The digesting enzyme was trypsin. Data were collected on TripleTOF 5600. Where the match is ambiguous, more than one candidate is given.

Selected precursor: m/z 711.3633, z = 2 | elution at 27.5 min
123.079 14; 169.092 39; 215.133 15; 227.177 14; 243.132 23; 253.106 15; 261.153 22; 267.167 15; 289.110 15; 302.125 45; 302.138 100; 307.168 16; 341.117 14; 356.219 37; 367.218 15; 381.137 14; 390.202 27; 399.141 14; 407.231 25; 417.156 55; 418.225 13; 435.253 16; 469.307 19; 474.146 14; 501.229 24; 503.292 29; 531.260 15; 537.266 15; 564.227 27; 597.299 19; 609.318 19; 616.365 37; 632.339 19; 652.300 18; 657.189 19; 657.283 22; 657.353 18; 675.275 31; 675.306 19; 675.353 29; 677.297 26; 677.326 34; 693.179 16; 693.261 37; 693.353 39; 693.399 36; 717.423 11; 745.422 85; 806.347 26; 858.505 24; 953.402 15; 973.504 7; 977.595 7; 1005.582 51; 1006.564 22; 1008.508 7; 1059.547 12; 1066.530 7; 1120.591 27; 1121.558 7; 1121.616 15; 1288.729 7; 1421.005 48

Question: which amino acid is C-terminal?
Aspartate, D.

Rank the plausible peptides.
LIELFELFDPAD 0.99

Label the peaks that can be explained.
302.14 = y3, 417.16 = y4, 564.23 = y5, 677.33 = y6, 806.35 = y7, 1066.53 = y9, 227.18 = b2, 356.22 = b3, 469.31 = b4, 616.37 = b5, 745.42 = b6, 858.51 = b7, 1005.58 = b8, 1120.59 = b9, 717.42 = a6, 503.29 = IELF internal